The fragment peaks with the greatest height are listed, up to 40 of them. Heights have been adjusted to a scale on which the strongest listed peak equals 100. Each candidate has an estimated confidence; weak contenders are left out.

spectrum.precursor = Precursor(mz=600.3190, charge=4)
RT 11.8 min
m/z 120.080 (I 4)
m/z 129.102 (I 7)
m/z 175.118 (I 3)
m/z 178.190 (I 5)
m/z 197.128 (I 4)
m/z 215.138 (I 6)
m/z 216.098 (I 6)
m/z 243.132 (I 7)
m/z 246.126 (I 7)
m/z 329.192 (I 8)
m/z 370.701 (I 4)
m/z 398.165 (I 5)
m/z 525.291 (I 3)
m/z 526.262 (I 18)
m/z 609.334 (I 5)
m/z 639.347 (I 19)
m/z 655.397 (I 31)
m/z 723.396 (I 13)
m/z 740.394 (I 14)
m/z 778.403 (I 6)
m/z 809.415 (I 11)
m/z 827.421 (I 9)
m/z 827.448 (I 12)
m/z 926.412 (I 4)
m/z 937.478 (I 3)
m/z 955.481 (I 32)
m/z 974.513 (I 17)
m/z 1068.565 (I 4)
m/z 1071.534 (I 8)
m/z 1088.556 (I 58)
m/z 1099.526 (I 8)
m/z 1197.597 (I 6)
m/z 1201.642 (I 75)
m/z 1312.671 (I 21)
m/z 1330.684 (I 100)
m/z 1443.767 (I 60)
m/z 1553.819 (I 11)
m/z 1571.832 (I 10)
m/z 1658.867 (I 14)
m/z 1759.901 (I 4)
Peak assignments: {"y1": 175.118, "y3": 329.192, "y6": 655.397, "y8": 827.448, "y9": 974.513, "y10": 1088.556, "y11": 1201.642, "y12": 1330.684, "y13": 1443.767, "y15": 1658.867, "y16": 1759.901, "b5": 526.262, "b6": 639.347, "b7": 740.394, "b7^2": 370.701, "b8": 827.421, "b9": 955.481, "b10": 1068.565, "b11": 1197.597, "y5-17": 525.291, "y10-17": 1071.534, "y12-18": 1312.671, "b8-18": 809.415, "b9-18": 937.478, "internal IT-18": 197.128, "internal IT": 215.138, "internal SQ": 216.098, "internal LE": 243.132, "internal PAND": 398.165, "immonium F": 120.080}
Leading candidate: KPANDITSQLEINFGDLGRPGR [high]
PTMs: none
Formula: C103H168N32O34
Calculated monoisotopic mass: 2397.2401 Da
Mass error: +2.8 ppm
Cleavages seen: 13 of 21
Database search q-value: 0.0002
Measured neutral mass: 2397.247 Da

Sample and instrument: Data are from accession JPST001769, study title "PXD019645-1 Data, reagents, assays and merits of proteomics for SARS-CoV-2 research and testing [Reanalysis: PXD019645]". The proteins were cleaved with trypsin. Run on Orbitrap Fusion Lumos.